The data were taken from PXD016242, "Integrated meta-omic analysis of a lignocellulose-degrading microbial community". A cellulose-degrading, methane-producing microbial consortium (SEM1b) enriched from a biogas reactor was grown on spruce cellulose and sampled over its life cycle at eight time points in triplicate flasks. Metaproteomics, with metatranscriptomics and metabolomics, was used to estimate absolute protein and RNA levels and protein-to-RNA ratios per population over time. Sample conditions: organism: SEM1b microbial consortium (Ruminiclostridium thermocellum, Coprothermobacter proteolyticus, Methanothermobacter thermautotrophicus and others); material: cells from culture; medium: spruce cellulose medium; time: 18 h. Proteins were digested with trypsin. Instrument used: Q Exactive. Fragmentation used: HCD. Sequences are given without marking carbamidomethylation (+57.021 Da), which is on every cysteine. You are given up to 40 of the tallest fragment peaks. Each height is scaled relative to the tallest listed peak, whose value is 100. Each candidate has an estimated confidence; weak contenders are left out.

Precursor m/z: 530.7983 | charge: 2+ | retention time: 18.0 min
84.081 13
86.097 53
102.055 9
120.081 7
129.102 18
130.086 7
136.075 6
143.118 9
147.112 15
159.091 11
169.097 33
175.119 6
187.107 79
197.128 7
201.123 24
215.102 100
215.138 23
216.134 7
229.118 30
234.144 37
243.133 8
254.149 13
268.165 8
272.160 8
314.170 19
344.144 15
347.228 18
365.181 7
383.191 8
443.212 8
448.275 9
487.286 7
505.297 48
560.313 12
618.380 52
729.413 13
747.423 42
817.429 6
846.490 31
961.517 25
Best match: VDVEIGTLSK
Match probability: 0.99
Modified residues: none | Theoretical neutral mass: 1059.5812 Da | Precursor mass error: +0.8 ppm | Explained intensity: 87% | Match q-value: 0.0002 | Source protein: 8-amino-7-oxononanoate synthase (COPRO5265_1289, B5Y9Z4) | Position in protein: 230-239 | Protein's organism: Coprothermobacter proteolyticus | Neutral mass: 1059.582 Da | Stretches of unproven order: none
Matched peaks: 215.102: b2, 187.107: a2, 86.097: immonium L/I, 618.380: y6, 505.297: y5, 747.423: y7, 234.144: y2, 846.490: y8, 229.118: int VE, 961.517: y9, 201.123: int LS, 215.138: int TL, 314.170: b3, 347.228: y3, 129.102: y1-18, 147.112: y1, 344.144: int DVE, 729.413: y7-18, 84.081: immonium K-17, 254.149: int IGT-18, 448.275: y4, 102.055: immonium E, 272.160: int IGT, 443.212: b4, 243.133: int EI, 130.086: y1-17, 216.134: y2-18, 197.128: int TL-18, 487.286: y5-18